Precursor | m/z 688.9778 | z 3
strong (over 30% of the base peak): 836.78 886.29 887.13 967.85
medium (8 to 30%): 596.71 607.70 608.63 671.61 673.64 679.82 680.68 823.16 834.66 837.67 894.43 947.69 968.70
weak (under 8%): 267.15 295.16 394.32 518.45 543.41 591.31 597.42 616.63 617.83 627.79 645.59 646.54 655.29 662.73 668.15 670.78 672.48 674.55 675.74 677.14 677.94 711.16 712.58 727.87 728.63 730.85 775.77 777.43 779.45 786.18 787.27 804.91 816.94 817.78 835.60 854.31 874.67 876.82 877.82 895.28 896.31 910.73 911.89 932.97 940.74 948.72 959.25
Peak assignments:
a(2) 267.15
b(2) 295.16
b(3) 394.32
b(9)++ 596.71
y(13)++ 836.78
y(14)++ 886.29
y(15)++ 967.85
Ranking:
1. MYVTM[Oxidation]DRYDNDWNVVK - highly likely
Molecular formula: C90H133N23O29S2
Calculated monoisotopic mass: 2063.9081 Da
Mass error: +1.7 ppm
Residues whose order the peaks leave open: T4-D9, N10-K16

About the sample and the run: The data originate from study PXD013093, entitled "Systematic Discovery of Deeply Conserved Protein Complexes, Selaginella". Sampled organism(s): Selaginella moellendorffii. Native extract in Tris/NaCl/NP40 buffer; SEC or triple-column ion exchange (PolyWax, PolyWax, PolyCAT) HPLC fractionation; SP3 or ultrafiltration buffer exchange, reduction/alkylation, trypsin digest, C18 desalting; 75 min data-dependent LC-MS/MS on Orbitrap Fusion/Lumos. Conditions of this sample: run type: fraction series; material: green tissue; extract: native protein extract, size exclusion chromatography; fraction: SEC fraction 26. Digestion enzyme: trypsin. The data come from Orbitrap Fusion Lumos. Fragment m/z values are accurate only to about 0.5.